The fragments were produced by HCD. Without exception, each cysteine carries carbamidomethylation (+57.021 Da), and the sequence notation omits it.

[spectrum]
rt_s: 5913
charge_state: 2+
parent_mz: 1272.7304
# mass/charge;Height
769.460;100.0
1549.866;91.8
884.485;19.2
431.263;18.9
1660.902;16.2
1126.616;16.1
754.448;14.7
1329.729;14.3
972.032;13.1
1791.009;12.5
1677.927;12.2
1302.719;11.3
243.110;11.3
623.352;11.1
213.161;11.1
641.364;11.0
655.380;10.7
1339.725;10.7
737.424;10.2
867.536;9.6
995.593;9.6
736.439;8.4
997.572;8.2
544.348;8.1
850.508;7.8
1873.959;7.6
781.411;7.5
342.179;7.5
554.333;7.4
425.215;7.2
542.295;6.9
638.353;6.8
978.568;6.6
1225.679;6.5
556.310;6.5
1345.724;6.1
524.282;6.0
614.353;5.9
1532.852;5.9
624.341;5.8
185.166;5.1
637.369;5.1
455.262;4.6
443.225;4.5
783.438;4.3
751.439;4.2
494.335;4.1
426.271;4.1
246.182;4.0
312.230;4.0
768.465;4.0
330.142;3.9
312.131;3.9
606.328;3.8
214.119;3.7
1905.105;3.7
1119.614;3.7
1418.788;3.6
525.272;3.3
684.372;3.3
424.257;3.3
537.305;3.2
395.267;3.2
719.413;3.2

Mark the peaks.
a2 = 185.166; b2 = 213.161; internal VN = 214.119; internal NQ = 243.110; y2 = 246.182; internal NQS-H2O = 312.131; b3 = 312.230; internal NQS = 330.142; internal VNQ = 342.179; internal PLNV = 424.257; b4 = 426.271; y4 = 431.263; internal NQSL = 443.225; internal IVNQ = 455.262; internal PQIGQ = 524.282; b5-NH3 = 537.305; y5 = 544.348; b5 = 554.333; b6-H2O = 623.352; b6-NH3 = 624.341; b6 = 641.364; y6-NH3 = 655.380; b7-H2O = 736.439; b7-NH3 = 737.424; b7 = 754.448; y7 = 769.460; b8-NH3 = 850.508; b8 = 867.536; y8 = 884.485; b9-NH3 = 978.568; b9 = 995.593; y9 = 997.572; y10 = 1126.616; y11 = 1225.679; y12 = 1339.725; y14-NH3 = 1532.852; y14 = 1549.866; y15-NH3 = 1660.902; y15 = 1677.927; y16 = 1791.009

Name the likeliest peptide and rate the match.
#1 VIVNQSLLQPLNVEIDPQIGQVK (near certain, 99%)

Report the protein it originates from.
Keratin, type II cytoskeletal 2 oral (KRT76, Q01546), residues 158 to 180.

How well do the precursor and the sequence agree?
m/z (calc) = 1272.7234; error = +5.5 ppm.